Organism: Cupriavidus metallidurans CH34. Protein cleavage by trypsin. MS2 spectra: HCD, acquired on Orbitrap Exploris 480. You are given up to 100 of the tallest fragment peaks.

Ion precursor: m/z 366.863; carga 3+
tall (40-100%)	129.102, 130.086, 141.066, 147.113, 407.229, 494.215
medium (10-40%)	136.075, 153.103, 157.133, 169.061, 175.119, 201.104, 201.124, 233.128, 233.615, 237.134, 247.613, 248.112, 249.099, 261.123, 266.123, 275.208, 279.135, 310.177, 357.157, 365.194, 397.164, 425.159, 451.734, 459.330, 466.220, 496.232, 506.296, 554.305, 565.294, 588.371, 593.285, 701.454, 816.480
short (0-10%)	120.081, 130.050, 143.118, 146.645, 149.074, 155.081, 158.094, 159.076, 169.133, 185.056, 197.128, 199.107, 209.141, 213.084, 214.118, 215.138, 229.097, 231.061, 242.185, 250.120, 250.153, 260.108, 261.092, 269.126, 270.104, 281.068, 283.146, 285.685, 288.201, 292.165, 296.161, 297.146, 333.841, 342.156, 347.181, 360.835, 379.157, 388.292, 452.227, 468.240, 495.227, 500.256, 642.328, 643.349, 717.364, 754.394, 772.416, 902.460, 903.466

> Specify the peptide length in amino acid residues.
Residues: 9.

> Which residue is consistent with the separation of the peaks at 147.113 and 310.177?
Delta = 163.064; match: tyrosine (Y) (residue mass 163.063).

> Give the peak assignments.
147.113 -> y1, 310.177 -> y2, 407.229 -> y3, 506.296 -> y4, 643.349 -> y5, 902.460 -> y7, 451.734 -> y7 2+, 500.256 -> y8 2+, 333.841 -> y8 3+, 197.128 -> b2, 593.285 -> b5, 297.146 -> b5 2+, 129.102 -> y1-H2O, 130.086 -> y1-NH3, 292.165 -> y2-H2O, 754.394 -> y6-NH3, 169.133 -> a2, 565.294 -> a5, 357.157 -> internal-PMQ, 365.194 -> internal-QHV, 397.164 -> internal-MQH, 494.215 -> internal-PMQH, 496.232 -> internal-MQHV, 136.075 -> imm Y

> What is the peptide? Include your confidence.
VPMQHVPYK [high, 99%]